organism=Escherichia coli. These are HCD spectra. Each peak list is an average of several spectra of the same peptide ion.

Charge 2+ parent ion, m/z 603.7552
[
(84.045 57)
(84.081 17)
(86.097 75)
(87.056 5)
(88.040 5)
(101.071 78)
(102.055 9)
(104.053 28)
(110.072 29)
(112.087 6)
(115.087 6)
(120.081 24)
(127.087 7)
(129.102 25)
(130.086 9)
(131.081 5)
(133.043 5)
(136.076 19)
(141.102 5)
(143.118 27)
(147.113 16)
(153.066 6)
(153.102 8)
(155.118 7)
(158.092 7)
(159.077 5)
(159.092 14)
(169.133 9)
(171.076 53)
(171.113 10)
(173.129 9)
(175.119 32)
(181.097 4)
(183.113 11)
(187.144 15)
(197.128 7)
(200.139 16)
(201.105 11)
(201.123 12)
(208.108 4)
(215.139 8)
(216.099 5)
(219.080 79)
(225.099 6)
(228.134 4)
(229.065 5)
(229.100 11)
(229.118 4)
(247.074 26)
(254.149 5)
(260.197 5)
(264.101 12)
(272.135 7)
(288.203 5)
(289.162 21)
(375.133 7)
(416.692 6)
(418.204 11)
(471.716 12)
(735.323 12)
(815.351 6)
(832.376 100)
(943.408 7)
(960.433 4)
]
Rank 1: DMQPMWENR
Match confidence: 0.99
PTMs: none; Bonds covered: 6 of 8; Source protein: Probable L,D-transpeptidase YcbB (ycbB, P22525); Taxon: Escherichia coli; Residues the ladder does not order: D1-M2, M5-W6
Fragment ions:
| m/z | ion |
|---|---|
| 175.119 | y1 |
| 289.162 | y2 |
| 418.204 | y3 |
| 735.323 | y5 |
| 832.376 | y6 |
| 416.692 | y6++ |
| 960.433 | y7 |
| 247.074 | b2 |
| 375.133 | b3 |
| 158.092 | y1-NH3 |
| 272.135 | y2-NH3 |
| 815.351 | y6-NH3 |
| 943.408 | y7-NH3 |
| 471.716 | y7-H2O++ |
| 229.065 | b2-H2O |
| 88.040 | a1 |
| 219.080 | a2 |
| 84.045 | immonium E-H2O |
| 87.056 | immonium N |
| 101.071 | immonium Q |
| 102.055 | immonium E |
| 104.053 | immonium M |
| 112.087 | immonium R-NH3 |
| 159.092 | immonium W |